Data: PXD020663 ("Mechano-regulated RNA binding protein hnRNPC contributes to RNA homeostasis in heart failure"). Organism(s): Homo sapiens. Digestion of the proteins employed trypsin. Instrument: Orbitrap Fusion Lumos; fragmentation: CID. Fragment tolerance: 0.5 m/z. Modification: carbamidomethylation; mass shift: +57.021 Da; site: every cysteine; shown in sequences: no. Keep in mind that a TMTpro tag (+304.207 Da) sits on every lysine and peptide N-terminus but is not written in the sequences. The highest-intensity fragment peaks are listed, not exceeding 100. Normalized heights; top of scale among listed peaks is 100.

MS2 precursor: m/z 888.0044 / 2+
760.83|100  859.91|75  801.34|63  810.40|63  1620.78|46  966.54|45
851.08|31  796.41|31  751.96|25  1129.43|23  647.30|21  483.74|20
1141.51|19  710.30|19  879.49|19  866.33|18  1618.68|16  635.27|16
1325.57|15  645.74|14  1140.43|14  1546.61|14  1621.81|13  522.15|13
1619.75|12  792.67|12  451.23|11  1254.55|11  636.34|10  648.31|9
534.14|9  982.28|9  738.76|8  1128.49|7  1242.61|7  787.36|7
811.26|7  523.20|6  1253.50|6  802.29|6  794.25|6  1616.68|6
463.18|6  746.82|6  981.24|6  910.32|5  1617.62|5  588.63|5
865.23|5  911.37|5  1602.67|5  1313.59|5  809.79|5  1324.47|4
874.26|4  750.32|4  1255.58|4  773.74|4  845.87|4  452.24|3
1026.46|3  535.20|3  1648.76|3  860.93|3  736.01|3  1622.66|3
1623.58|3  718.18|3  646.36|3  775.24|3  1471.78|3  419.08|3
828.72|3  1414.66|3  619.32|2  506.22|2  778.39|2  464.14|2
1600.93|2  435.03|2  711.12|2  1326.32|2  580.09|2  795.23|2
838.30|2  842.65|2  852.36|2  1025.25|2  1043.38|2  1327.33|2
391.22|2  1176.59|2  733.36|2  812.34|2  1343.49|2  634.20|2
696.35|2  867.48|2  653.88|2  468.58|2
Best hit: GTAIFACDIAK (prob. 0.90)
Mods: only the fixed ones
Molecular formula: C67[13C]14H133N15[15N]4O22S
Calculated monoisotopic mass: 1773.9944 Da
Protein match: Titin (TTN, Q8WZ42)
Residues: 12248-12258
Taxon: Homo sapiens
Precursor neutral mass: 1773.994 Da
Order not fixed by the main ion series: G1-T2
Interpreted peaks:
a2: 435.03
y1: 451.23
y1 M+1: 452.24
b2: 463.18
b2 M+1: 464.14
a3: 506.22
y2: 522.15
b3: 534.14
b3 M+1: 535.20
a4: 619.32
y3: 635.27
b4: 647.30
b4 M+1: 648.31
y4: 750.32
b5: 794.25
b5 M+1: 795.23
b6: 865.23
y5: 910.32
y7: 1128.49
b8: 1140.43
b9: 1253.50
b10: 1324.47